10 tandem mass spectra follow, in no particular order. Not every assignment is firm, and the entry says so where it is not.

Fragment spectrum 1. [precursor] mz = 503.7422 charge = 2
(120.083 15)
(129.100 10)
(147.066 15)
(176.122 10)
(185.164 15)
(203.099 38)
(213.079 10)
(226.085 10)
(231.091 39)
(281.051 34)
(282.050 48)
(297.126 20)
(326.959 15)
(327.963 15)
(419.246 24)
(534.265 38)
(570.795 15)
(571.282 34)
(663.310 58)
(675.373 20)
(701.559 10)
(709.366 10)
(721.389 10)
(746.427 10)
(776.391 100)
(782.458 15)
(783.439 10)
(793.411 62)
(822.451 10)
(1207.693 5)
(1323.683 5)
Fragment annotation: 120.08 imm F; 203.10 a2; 419.25 y3; 534.27 y4; 663.31 y5; 776.39 y6
Best match: TEIEDFPR
Posterior probability: 75%

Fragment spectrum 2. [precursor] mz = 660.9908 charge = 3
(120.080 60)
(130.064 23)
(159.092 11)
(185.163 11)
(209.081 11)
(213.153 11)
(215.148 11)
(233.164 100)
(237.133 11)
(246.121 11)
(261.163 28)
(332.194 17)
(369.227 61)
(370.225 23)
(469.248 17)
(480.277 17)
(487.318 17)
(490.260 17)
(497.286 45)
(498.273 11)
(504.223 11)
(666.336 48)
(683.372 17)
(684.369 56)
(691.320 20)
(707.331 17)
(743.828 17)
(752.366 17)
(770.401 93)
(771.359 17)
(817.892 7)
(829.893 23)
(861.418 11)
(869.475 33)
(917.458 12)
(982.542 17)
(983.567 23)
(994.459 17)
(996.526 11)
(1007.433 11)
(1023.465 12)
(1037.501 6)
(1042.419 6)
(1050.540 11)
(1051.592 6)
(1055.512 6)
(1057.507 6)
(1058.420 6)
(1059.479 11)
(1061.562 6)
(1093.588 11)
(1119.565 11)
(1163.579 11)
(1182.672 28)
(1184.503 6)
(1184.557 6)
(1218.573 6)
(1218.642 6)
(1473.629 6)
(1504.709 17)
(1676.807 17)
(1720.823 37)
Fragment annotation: -
Best match: none found

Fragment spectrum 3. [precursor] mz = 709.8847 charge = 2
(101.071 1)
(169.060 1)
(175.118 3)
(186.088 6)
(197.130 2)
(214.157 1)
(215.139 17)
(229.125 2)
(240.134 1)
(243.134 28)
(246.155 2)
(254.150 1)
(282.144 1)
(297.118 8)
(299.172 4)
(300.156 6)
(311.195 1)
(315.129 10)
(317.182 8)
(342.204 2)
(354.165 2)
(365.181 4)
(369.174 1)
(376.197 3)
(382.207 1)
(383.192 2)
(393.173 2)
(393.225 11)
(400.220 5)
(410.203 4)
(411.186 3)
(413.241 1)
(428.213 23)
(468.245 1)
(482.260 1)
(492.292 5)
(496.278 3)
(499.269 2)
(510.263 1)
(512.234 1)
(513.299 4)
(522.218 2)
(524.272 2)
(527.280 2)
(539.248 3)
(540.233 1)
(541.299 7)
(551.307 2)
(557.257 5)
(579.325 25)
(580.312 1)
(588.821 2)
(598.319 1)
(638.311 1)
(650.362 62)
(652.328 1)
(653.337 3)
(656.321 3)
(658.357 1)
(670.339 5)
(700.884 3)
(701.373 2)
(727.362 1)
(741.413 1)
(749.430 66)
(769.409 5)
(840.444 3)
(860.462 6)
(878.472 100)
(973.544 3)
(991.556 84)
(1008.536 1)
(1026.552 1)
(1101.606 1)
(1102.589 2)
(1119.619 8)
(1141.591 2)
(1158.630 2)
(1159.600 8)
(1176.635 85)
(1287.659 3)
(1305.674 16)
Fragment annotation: 101.07 imm Q; 186.09 GQ internal; 215.14 a2; 243.13 b2; 282.14 b3-H2O; 299.17 IGQ internal; 300.16 b3; 400.22 a4; 410.20 b4-H2O; 411.19 b4-NH3; 428.21 b4; 496.28 y8++; 513.30 a5; 524.27 b5-NH3; 541.30 b5; 551.31 y9-H2O++; 580.31 y10-NH3++; 588.82 y10++; 700.88 precursor-H2O++; 701.37 precursor-NH3++; 860.46 y7-H2O; 878.47 y7; 973.54 y8-H2O; 991.56 y8; 1101.61 y9-H2O; 1102.59 y9-NH3; 1119.62 y9; 1158.63 y10-H2O; 1159.60 y10-NH3; 1176.64 y10
Best match: EIGQLFDELRAK
Posterior probability: 35%

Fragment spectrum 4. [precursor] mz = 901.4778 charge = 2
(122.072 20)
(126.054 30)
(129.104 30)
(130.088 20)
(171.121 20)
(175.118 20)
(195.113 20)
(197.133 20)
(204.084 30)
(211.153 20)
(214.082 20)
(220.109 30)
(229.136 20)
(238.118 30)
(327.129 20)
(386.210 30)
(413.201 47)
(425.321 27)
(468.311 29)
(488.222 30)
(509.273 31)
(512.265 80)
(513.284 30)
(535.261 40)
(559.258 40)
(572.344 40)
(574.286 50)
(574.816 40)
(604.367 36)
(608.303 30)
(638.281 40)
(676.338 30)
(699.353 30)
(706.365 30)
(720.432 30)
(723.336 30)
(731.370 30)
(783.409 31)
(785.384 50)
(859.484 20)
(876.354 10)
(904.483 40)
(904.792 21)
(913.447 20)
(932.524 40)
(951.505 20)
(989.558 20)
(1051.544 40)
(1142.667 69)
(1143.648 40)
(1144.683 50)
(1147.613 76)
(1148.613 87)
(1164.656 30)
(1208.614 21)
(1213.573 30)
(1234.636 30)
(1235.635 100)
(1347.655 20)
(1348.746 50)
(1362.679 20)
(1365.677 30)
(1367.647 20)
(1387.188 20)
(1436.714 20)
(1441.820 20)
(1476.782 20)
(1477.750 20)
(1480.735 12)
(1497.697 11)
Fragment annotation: -
Best match: not identified

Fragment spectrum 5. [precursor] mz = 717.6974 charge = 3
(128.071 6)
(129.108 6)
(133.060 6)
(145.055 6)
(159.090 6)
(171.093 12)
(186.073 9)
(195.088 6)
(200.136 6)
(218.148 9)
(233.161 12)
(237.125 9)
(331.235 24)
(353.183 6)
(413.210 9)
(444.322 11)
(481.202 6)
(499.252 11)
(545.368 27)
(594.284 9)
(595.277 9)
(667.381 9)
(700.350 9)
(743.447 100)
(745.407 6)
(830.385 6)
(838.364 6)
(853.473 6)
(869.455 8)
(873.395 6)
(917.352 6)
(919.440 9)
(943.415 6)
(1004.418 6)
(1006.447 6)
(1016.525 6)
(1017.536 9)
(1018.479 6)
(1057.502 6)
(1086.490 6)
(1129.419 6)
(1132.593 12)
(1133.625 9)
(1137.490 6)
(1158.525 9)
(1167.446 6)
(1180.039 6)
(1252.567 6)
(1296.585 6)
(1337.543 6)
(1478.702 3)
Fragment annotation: -
Best match: unassigned

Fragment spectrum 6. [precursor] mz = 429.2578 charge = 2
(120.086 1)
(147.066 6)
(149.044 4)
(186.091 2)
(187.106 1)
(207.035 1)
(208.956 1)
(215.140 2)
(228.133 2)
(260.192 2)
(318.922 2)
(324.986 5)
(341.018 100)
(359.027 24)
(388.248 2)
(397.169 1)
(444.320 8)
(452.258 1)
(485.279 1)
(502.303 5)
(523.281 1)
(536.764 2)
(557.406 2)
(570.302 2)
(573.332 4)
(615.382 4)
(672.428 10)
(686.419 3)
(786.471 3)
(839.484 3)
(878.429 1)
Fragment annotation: 260.19 y2; 397.17 b4-NH3; 444.32 y4; 557.41 y5; 672.43 y6; 786.47 y7
Best match: ANDIALLK
Posterior probability: 90%
Chemical formula: C38H68N10O12; From protein: Probable threonine protease PRSS50 (PRSS50, F1SNW2); Taxon: Sus scrofa

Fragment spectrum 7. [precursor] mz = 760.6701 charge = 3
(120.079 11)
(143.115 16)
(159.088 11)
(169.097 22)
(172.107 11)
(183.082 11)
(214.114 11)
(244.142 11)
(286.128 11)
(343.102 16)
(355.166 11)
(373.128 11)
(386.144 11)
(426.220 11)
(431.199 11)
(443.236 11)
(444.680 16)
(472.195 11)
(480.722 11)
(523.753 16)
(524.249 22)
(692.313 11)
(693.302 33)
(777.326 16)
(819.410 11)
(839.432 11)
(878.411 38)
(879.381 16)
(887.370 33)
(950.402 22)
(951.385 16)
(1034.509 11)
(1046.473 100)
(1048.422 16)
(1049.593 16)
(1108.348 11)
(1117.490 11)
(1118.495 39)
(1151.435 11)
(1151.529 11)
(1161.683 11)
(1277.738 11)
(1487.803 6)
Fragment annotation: -
Best match: unassigned

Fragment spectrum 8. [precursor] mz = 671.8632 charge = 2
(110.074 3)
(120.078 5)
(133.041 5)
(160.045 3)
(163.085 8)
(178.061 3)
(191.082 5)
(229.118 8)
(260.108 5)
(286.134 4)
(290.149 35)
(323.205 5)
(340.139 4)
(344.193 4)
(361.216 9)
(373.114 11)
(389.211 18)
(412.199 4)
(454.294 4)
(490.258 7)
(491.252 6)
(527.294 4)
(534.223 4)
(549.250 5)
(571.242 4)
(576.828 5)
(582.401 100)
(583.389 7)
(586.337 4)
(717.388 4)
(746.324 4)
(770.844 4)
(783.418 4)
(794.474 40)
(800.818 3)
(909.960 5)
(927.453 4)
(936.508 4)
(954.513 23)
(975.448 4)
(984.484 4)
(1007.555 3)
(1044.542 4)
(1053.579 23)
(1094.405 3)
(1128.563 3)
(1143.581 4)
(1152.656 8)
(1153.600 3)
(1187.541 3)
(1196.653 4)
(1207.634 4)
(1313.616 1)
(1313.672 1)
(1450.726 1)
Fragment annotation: -
Best match: no reliable match

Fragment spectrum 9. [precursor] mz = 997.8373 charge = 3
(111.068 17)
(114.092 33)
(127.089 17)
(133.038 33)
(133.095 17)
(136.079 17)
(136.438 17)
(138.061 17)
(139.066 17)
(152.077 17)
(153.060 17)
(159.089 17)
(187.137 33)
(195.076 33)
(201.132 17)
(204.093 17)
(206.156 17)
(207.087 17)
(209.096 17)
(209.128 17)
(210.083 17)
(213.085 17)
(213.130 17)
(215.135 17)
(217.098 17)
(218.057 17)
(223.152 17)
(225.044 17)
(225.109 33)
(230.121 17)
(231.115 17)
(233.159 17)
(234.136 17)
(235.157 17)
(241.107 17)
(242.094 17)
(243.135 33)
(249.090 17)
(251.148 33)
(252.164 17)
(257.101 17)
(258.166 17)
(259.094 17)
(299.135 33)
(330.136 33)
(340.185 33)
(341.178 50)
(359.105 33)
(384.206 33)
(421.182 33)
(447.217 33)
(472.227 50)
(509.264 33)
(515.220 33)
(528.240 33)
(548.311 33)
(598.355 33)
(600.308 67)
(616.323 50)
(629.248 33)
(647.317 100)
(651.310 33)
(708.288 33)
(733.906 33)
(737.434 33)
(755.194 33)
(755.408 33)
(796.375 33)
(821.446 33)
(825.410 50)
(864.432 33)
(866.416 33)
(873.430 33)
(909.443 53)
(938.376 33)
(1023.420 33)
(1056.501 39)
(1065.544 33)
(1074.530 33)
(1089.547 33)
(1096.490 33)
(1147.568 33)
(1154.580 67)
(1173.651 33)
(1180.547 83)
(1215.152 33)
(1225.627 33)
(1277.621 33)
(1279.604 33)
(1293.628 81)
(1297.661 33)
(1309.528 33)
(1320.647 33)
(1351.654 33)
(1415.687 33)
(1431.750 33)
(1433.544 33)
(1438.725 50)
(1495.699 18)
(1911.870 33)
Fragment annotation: -
Best match: unknown

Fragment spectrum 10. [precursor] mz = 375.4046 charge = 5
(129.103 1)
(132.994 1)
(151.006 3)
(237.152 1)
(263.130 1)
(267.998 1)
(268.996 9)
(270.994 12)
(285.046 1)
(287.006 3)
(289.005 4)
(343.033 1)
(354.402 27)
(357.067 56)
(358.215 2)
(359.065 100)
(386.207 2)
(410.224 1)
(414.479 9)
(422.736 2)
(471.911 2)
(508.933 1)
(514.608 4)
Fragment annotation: -
Best match: no confident match

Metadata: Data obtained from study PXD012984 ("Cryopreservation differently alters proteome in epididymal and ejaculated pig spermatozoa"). Sample from Sus scrofa domesticus. Sample details: material: spermatozoa. Proteins were proteolysed with trypsin. Measurements were performed with TripleTOF 5600 as the instrument.